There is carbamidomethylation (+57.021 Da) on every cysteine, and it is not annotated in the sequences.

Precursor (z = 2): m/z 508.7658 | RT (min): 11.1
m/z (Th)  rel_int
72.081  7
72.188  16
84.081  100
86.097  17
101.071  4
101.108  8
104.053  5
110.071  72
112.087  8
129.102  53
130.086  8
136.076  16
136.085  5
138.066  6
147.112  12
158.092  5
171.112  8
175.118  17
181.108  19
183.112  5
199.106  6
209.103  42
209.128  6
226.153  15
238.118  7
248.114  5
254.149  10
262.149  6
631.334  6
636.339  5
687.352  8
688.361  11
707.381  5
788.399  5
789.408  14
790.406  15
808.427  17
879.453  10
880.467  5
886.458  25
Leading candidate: HATAAYIGGR (prob. 0.99)
Mods: none; Calculated monoisotopic mass: 1015.5199 Da; Error: -2.8 ppm; Bonds covered: 4 of 9; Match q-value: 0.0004; Species: Nitrospira moscoviensis; Stretches of unproven order: H1-A2, A5-G9
Fragment matches: 86.097 [immonium L/I], 110.071 [immonium H], 112.087 [immonium R-NH3], 136.076 [immonium Y], 158.092 [y1-NH3], 175.118 [y1], 181.108 [a2], 209.103 [b2], 636.339 [y6], 707.381 [y7], 808.427 [y8]

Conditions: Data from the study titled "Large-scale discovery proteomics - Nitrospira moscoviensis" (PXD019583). Species sampled: Nitrospira moscoviensis. The protease here was trypsin. Source instrument: Q Exactive.